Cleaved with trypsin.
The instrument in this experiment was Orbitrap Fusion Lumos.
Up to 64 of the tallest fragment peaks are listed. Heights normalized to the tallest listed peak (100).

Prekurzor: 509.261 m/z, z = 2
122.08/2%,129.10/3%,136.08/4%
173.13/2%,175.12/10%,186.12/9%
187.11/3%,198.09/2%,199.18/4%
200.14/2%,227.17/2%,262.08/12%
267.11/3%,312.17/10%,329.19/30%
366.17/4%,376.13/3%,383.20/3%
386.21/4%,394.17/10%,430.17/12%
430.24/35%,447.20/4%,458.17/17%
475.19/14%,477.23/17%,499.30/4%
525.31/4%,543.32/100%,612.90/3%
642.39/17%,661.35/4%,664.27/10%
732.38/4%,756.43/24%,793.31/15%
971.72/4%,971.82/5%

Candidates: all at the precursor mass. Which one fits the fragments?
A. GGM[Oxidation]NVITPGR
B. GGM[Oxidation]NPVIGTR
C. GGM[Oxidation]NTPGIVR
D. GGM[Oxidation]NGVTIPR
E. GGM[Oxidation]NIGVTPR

Option A.

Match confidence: 99%
Peak annotations:
y1	175.12
b3-CH4SO	198.09
b3	262.08
y3-NH3	312.17
y3	329.19
b4	376.13
y4	430.24
a5	447.20
b5-NH3	458.17
b5	475.19
y5-H2O	525.31
y5	543.32
y6	642.39
y7	756.43